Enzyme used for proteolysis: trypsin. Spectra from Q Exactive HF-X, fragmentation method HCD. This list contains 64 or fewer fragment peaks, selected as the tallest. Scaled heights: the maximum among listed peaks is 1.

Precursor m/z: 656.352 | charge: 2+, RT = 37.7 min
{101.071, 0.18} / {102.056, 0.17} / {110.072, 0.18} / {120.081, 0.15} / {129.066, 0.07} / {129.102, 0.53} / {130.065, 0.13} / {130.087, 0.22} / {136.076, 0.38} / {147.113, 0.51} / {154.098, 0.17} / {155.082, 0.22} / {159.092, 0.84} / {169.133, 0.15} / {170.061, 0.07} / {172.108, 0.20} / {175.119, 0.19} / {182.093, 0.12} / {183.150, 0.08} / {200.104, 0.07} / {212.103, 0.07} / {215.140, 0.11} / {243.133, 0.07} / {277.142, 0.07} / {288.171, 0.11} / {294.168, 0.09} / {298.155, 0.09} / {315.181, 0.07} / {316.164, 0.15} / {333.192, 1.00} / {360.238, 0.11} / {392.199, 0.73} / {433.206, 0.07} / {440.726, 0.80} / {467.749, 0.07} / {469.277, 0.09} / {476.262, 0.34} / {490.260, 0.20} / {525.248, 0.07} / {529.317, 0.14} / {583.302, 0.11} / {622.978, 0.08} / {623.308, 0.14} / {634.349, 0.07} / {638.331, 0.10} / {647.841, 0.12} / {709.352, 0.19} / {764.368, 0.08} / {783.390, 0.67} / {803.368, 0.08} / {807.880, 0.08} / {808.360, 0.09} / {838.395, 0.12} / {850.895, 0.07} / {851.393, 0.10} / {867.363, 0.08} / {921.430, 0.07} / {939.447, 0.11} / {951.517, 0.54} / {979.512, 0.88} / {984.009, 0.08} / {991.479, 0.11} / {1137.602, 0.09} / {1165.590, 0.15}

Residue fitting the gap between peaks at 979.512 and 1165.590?
The observed gap, 186.078, agrees with the residue mass of tryptophan (W), 186.079.

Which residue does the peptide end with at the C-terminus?
Residue: lysine (K).

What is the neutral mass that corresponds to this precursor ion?
That works out to 1310.689 Da: (m/z − 1.00728) × 2.

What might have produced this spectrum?
HRFEVNPVWK
Probability: 99%
Other contenders: none close

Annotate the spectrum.
102.056 is immonium E; 110.072 is immonium H; 120.081 is immonium F; 129.102 is y1-18; 130.087 is y1-17; 147.113 is y1; 159.092 is immonium W; 212.103 is int. NP; 277.142 is b2-17; 294.168 is b2; 315.181 is y2-18; 316.164 is y2-17; 333.192 is y2; 392.199 is b6^2; 440.726 is b7^2; 490.260 is b8^2; 529.317 is y4; 583.302 is b9^2; 647.841 is p-17^2; 783.390 is b6; 951.517 is a8; 979.512 is b8; 1137.602 is a9; 1165.590 is b9

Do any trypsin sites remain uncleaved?
1, located after R2.

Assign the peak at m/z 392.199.
Assignment for m/z 392.199: b6^2, i.e. the first 6 residues (HRFEVN), charge 2+.